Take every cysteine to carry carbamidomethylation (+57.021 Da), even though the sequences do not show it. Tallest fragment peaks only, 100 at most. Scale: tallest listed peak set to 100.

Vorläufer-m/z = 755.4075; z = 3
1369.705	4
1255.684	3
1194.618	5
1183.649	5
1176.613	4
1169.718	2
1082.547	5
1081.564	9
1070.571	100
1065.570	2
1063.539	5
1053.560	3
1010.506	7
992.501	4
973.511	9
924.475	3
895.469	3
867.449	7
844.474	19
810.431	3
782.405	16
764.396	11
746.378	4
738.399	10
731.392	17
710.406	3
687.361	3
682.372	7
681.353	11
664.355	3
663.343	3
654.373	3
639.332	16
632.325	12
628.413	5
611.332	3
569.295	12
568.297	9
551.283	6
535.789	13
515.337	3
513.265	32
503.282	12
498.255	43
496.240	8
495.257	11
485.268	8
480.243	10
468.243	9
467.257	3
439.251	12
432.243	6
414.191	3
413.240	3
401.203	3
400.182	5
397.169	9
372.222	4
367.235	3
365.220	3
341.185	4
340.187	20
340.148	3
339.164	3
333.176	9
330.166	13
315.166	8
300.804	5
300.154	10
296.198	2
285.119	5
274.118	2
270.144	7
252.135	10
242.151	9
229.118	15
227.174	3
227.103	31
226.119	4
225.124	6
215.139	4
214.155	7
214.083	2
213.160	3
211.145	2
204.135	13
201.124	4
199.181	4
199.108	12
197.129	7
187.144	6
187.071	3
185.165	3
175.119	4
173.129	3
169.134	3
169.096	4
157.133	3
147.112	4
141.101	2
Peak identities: 147.112 (y1 +K); 204.135 (y2 +G); 333.176 (y3 +E); 432.243 (y4 +V); 503.282 (y5 +A); 632.325 (y6 +E); 731.392 (y7 +V); 844.474 (y8 +I); 973.511 (y9 +E); 1070.571 (y10 +P); 535.789 (y10^2); 1183.649 (y11 +L); 1369.705 (y13 +DA); 242.151 (b2 +QL); 414.191 (b4 +DG); 513.265 (b5 +V); 681.353 (b7 +PA); 782.405 (b8 +T); 1010.506 (b10 +ID); 1081.564 (b11 +A); 1194.618 (b12 +L); 315.166 (y3-H2O); 485.268 (y5-H2O); 1053.560 (y10-NH3); 225.124 (b2-NH3); 339.164 (b3-H2O); 340.148 (b3-NH3); 397.169 (b4-NH3); 495.257 (b5-H2O); 496.240 (b5-NH3); 663.343 (b7-H2O); 764.396 (b8-H2O); 992.501 (b10-H2O); 1063.539 (b11-H2O); 1176.613 (b12-H2O); 214.155 (a2); 141.101 (internal PA-CO); 169.096 (internal PA); 169.134 (internal VP-CO); 185.165 (internal IV-CO); 187.071 (internal DA); 187.144 (internal TI-CO); 197.129 (internal VP); 199.108 (internal PE-CO); 201.124 (internal LD-CO); 211.145 (internal LP); 213.160 (internal IV); 215.139 (internal TI); 227.103 (internal PE); 229.118 (internal LD); 252.135 (internal PAT-H2O); 270.144 (internal PAT); 300.154 (internal IDA); 330.166 (internal TID); 340.187 (internal LPE); 401.203 (internal ATID); 413.240 (internal IDAL); 439.251 (internal PEIV); 498.255 (internal PATID); 568.297 (internal PEIVE); 569.295 (internal PATIDA); 639.332 (internal PEIVEA)
Proposed sequence: QLDGVPATIDALPEIVEAVEGK (confidence 99%)
Modifications: none; Calculated monoisotopic mass: 2263.1947 Da; Error: +2.6 ppm; Share of listed intensity explained: 81%; Bond coverage: 18 of 21; Species: Rattus norvegicus; Observed mass: 2263.201 Da; Order not shown by the fragments: Q1-L2, D3-G4, P6-A7

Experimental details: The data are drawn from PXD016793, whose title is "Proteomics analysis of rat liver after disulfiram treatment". Material from Rattus norvegicus was analysed. Recorded for this sample: strain: Sprague-Dawley; material: liver; treatment: disulfiram; dose: 100 mg/kg body weight; medium: standard diet; time: 12 weeks. Digest: trypsin. Setup: Q Exactive, HCD.